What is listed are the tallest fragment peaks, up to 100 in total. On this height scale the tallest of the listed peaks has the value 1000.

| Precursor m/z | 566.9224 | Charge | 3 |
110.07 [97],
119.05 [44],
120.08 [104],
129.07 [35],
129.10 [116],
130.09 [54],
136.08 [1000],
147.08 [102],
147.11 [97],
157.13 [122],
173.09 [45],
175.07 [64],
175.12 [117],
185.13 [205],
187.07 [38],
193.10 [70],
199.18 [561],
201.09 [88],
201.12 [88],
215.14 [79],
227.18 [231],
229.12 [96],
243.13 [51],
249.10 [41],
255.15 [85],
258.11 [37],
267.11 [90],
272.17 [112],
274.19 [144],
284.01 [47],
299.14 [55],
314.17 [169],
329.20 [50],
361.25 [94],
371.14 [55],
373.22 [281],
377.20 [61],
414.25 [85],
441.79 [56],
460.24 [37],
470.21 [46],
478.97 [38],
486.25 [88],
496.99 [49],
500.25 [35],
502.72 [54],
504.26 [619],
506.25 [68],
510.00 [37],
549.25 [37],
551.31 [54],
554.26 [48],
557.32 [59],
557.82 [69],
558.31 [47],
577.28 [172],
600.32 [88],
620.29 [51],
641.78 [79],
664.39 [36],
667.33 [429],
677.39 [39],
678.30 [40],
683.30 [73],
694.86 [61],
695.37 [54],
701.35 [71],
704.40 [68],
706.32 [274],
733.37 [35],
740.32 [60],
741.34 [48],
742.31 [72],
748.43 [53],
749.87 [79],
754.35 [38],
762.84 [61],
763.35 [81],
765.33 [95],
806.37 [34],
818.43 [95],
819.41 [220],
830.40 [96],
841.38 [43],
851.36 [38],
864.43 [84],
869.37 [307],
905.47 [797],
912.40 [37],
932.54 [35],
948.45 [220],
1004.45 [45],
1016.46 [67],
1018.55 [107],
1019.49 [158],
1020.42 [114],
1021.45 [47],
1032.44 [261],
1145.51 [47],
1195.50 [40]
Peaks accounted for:
175.12 y(1) +R
272.17 y(2) +P
373.22 y(3) +T
504.26 y(4) +M
667.33 y(5) +Y
830.40 y(6) +Y
1016.46 y(8) +GE
1145.51 y(9) +E
641.78 y(10)^2 +H
762.84 y(12)^2 +LE
806.37 y(13)^2 +S
175.07 b(2) +SS
554.26 b(5) +LEH
683.30 b(6) +E
740.32 b(7) +G
869.37 b(8) +E
1032.44 b(9) +Y
1195.50 b(10) +Y
255.15 y(2)-NH3
486.25 y(4)-H2O
851.36 b(8)-H2O
147.08 a(2)
841.38 a(8)
1004.45 a(9)
110.07 imm H
136.08 imm Y
Candidates:
1. SSLEHEGEYYMTPR	99%
PTMs: none; Formula: C73H107N19O26S; Calculated mass: 1697.7355 Da; Precursor mass error: +5.8 ppm; Intensity explained: 38%; Bond coverage: 12 of 13; Source protein: Calcium uptake protein 2, mitochondrial (MICU2, Q8IYU8); Taxon: Homo sapiens; Neutral mass: 1697.745 Da

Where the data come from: The sample derives from Homo sapiens. Precursor fragmentation: HCD.